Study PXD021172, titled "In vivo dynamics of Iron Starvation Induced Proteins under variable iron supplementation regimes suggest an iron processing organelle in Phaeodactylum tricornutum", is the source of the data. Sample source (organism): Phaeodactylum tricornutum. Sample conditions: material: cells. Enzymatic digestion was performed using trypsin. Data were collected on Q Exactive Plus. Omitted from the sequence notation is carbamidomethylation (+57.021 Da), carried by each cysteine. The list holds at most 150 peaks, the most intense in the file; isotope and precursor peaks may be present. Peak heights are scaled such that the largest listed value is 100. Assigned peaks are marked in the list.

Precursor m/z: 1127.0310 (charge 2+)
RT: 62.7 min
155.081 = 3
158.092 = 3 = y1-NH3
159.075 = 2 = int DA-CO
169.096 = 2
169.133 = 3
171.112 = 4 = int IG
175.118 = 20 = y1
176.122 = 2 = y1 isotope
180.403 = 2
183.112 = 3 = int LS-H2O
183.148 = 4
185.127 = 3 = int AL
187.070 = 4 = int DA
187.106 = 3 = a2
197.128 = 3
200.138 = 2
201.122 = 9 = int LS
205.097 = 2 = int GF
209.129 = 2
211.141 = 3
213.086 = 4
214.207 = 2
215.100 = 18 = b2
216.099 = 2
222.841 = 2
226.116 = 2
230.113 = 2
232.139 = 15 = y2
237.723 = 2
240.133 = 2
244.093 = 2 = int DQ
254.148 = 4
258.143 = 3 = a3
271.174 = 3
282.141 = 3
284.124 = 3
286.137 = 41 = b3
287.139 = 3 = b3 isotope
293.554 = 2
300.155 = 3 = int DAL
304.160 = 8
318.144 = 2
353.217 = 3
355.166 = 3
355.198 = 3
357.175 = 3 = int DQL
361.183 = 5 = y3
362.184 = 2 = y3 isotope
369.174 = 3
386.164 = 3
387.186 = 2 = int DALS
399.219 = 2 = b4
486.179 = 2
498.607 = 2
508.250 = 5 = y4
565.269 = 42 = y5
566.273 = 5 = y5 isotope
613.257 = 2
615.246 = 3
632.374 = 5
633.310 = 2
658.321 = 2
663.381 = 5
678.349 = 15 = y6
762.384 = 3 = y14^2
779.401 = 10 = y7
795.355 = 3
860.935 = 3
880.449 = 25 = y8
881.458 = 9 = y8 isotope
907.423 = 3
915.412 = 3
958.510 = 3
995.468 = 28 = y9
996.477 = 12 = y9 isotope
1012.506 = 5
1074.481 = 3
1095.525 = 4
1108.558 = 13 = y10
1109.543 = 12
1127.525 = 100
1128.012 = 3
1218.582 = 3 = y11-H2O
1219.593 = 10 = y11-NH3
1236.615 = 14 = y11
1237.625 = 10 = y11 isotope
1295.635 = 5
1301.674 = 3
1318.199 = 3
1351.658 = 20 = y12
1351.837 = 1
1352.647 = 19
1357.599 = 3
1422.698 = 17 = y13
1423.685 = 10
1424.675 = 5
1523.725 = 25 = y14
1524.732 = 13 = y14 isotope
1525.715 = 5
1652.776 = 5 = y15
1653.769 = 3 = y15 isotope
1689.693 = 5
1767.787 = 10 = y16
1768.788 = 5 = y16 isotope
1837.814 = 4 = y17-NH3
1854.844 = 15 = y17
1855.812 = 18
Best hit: VDALSDETADQLDTTIGFEGR
Probability correct: 99%
Alternative assignments: -
Modified residues: none; Theoretical neutral mass: 2252.0445 Da; Intensity explained: 59%; Backbone bonds with an ion: 19 of 20; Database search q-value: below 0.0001; Stretches of unproven order: V1-D2